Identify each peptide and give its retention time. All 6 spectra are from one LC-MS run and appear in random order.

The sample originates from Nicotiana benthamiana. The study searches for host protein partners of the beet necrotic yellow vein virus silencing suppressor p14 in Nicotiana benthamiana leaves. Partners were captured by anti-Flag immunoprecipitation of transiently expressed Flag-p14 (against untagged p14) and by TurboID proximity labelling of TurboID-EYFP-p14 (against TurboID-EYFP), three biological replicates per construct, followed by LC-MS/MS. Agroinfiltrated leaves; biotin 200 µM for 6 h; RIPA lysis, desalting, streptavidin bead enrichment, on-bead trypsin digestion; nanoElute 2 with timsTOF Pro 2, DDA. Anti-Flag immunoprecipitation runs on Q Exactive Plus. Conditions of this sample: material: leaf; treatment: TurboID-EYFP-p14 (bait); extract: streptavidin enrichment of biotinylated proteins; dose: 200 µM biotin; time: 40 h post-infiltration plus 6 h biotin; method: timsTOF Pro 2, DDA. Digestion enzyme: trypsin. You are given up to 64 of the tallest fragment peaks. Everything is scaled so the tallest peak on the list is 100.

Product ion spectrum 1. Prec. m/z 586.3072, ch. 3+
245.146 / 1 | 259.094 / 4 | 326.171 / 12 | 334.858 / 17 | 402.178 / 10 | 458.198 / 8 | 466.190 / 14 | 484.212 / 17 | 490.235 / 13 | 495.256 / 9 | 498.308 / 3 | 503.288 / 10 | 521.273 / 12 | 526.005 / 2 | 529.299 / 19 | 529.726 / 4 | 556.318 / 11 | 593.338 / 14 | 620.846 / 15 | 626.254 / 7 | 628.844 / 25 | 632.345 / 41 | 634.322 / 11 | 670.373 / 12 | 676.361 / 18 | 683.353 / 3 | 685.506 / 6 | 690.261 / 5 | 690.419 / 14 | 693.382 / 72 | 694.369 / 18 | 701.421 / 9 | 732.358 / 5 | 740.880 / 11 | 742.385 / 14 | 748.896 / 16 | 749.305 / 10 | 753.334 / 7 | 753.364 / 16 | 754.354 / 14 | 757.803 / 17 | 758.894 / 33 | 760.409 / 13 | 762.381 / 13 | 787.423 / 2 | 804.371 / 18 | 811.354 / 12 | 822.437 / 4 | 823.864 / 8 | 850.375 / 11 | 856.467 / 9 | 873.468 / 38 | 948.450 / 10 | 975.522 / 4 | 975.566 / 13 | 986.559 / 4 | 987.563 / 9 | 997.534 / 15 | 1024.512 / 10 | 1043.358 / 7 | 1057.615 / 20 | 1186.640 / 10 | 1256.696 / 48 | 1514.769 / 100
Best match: ELEEAQALLQEAEKR [confident]
Fragment assignments:
  1514.769 y13
  693.382 y12++
  1256.696 y11
  632.345 y5
  873.468 y7
  628.844 y11++
  1057.615 y9
  529.299 y9++
  748.896 y13-H2O++
  997.534 b9
  593.338 y10++
  742.385 y6-H2O
  760.409 y6
  503.288 y4
  856.467 y7-NH3
  753.334 b7-H2O
  986.559 y8
  259.094 internal EE
Eluted at 30.6 min

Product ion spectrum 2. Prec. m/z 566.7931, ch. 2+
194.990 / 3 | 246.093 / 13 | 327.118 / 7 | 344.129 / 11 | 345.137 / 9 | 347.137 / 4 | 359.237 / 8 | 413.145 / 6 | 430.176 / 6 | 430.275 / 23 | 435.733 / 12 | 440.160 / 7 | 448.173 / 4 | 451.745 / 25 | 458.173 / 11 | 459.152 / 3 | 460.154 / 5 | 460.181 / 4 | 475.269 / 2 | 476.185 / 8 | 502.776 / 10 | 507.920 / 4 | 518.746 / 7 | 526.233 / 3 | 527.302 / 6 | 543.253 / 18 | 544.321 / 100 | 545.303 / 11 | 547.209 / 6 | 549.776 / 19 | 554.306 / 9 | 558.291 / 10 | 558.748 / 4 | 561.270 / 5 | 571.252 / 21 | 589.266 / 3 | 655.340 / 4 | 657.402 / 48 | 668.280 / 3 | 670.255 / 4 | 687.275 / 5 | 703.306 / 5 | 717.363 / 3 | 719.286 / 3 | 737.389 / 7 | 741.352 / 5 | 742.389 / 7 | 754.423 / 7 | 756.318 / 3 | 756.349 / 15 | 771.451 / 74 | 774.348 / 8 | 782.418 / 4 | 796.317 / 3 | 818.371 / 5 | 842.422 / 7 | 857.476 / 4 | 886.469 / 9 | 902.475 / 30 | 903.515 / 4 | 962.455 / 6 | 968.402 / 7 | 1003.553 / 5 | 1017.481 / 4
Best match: ETMNINALAR [confident]
Fragment assignments:
  544.321 y5
  771.451 y7
  657.402 y6
  902.475 y8
  451.745 y8++
  430.275 y4
  571.252 b5-H2O
  756.349 b7-H2O
  246.093 internal MN
  458.173 b4-H2O
  344.129 b3-H2O
  359.237 y3
  774.348 b7
  476.185 b4
  754.423 y7-NH3
  527.302 y5-NH3
  703.306 b6
  1003.553 y9
  561.270 a5
  347.137 internal TMN
  589.266 b5
  459.152 b4-NH3
Eluted at 21.2 min

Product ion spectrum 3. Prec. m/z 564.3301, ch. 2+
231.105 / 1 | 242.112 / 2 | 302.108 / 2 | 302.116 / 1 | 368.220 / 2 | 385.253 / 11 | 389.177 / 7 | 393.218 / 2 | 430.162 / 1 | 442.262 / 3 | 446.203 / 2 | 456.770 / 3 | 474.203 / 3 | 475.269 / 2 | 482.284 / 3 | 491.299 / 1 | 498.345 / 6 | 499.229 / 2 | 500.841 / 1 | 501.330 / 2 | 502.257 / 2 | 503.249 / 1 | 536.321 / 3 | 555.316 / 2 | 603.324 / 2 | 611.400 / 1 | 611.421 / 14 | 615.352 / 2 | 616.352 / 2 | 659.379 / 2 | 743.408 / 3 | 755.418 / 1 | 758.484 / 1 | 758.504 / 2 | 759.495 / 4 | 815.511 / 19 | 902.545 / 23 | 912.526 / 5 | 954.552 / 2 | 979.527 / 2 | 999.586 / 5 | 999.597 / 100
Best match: GAPSGFILPIR [confident]
Fragment assignments:
  999.597 y9
  902.545 y8
  815.511 y7
  611.421 y5
  385.253 y3
  498.345 y4
  743.408 b8
  242.112 internal PSG
  615.352 internal PSGFIL
  499.229 b6-H2O
  758.484 y6
  491.299 y9-H2O++
Eluted at 37.8 min

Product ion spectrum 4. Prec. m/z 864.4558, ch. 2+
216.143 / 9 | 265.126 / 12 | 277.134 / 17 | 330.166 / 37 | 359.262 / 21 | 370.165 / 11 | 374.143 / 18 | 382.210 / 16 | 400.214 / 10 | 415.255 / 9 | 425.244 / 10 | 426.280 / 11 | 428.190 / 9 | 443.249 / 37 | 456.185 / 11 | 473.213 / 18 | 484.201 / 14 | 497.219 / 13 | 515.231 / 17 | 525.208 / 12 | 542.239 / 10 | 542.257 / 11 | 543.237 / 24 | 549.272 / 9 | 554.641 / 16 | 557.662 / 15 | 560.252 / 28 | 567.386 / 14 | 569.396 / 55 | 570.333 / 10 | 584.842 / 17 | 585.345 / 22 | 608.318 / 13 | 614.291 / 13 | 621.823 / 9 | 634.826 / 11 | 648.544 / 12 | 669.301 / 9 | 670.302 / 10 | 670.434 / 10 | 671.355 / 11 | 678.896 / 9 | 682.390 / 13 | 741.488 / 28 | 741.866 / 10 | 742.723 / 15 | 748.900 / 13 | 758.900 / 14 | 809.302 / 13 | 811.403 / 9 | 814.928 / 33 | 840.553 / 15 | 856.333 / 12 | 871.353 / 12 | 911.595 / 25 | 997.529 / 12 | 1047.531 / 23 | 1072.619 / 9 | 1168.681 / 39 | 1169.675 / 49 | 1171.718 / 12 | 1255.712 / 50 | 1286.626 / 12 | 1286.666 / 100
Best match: VNC(+57.02)VSPC(+57.02)AVATPLLVK [confident]
Fragment assignments:
  569.396 y5
  1255.712 y12
  1169.675 y11 iso1
  1168.681 y11
  814.928 y15++
  741.488 y7
  560.252 b5
  911.595 y9
  585.345 y11++ iso1
  359.262 y3
  374.143 b3
  473.213 b4
  584.842 y11++
  840.553 y8
  748.900 y14-H2O++
  871.353 b8-NH3
  456.185 b4-NH3
  542.239 b5-H2O
Probably co-isolated: TIDLPAADEVSNLGVSK (2+, m/z 864.96): b3 330.166, b4 443.249, y10 1047.531, y13 1286.666
Eluted at 32.7 min

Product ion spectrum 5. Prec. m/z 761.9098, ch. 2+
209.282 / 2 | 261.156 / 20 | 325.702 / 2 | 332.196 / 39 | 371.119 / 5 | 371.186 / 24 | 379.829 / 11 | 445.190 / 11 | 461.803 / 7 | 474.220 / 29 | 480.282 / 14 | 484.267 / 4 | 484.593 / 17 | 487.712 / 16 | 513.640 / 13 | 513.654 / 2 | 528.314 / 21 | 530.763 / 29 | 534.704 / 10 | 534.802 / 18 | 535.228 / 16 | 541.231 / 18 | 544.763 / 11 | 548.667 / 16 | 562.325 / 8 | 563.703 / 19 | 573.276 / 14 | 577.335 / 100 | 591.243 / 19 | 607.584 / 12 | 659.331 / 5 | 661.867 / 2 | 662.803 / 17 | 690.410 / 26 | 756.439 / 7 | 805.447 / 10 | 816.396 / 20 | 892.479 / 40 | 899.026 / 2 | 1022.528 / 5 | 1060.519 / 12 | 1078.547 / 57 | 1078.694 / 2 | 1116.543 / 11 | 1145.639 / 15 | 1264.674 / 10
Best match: LFALGESDLPYAVK [confident]
Fragment assignments:
  577.335 y5
  1078.547 y10
  892.479 y8
  332.196 b3
  530.763 y10-H2O++
  690.410 y6
  261.156 b2
  480.282 y4
  1060.519 y10-H2O
  445.190 internal ESDL
  805.447 y7
Eluted at 39.4 min

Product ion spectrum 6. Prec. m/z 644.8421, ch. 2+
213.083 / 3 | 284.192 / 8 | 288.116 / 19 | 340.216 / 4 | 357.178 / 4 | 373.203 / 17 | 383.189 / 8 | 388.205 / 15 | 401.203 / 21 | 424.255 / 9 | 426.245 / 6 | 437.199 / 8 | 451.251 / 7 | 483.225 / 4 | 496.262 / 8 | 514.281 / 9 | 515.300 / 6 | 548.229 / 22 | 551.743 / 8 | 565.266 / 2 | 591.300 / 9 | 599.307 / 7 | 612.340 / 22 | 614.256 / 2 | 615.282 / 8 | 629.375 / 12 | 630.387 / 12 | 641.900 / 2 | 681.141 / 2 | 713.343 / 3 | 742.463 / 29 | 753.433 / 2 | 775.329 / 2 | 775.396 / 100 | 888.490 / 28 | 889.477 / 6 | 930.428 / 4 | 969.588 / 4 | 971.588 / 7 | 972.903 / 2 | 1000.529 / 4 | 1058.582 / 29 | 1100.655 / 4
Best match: TEGLIPIQMMR [confident]
Fragment assignments:
  775.396 y6
  1058.582 y9
  888.490 y7
  548.229 y4-NH3
  401.203 b4
  288.116 b3
  388.205 y6++
  514.281 b5
  437.199 y3
  383.189 b4-H2O
  213.083 b2-H2O
  565.266 y4
Eluted at 38.1 min